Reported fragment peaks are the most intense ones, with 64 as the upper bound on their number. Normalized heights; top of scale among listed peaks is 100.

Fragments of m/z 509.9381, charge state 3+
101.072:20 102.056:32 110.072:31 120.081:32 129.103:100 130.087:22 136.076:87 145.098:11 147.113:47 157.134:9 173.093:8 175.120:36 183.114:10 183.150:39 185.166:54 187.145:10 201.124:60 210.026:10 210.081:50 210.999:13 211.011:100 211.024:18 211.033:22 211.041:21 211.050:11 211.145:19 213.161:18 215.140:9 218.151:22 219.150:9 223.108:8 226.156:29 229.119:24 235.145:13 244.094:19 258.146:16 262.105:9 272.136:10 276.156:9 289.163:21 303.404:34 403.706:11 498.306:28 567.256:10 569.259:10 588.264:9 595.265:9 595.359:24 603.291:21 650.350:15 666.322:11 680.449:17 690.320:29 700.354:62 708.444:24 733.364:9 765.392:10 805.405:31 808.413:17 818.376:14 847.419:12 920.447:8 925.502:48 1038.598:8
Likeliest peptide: VESSSLPKPPTEEK, secure
Molecular formula: C66H110N16O25; Calculated mass: 1526.7828 Da; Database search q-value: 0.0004; Protein match: Lon protease homolog, mitochondrial (Lon, Q7KUT2); Residues: 276-289; Observed mass: 1526.792 Da; Residues whose order the peaks leave open: V1-E2, S3-P7, K8-P9, P10-E12
Peak annotations: 102.056 -> E immonium; 129.103 -> y1-H2O; 130.087 -> y1-NH3; 147.113 -> y1; 201.124 -> a2; 229.119 -> b2; 244.094 -> internal SSS-H2O; 258.146 -> y2-H2O; 262.105 -> internal SSS; 276.156 -> y2; 650.350 -> y12++; 700.354 -> b7; 925.502 -> b9

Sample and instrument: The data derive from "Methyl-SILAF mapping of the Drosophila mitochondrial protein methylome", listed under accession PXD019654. Sample: Drosophila melanogaster. The digestion used trypsin. MS/MS fragmentation: HCD.